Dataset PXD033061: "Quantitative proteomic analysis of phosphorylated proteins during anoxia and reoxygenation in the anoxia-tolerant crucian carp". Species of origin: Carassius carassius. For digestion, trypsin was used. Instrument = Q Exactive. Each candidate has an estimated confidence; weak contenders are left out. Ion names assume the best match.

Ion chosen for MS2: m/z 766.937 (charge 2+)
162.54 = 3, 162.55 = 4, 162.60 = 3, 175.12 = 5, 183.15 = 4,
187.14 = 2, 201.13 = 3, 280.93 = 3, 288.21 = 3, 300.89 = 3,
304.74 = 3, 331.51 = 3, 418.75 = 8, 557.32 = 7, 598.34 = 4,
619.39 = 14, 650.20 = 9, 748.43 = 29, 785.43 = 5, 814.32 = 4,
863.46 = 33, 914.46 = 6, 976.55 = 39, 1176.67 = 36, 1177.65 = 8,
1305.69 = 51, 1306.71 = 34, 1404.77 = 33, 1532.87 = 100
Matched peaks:
mz,ion
175.12,y1+
288.21,y2+
619.39,y5+
748.43,y6+
863.46,y7+
976.55,y8+
1176.67,y10+
1305.69,y11+
1404.77,y12+
557.32,b5+
785.43,b7+
1532.87,precursor+
201.13,internal SL
Potential peptides:
1. KVESLLDEIAFLR (0.99)
Modifications: none
Chemical formula: C70H117N17O21
Calculated monoisotopic mass: 1531.8610 Da
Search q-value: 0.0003
Protein match: Low molecular weight neuronal intermediate filament (neff1, A0A6P6MXY0)
Order not shown by the fragments: S4-L5, I9-F11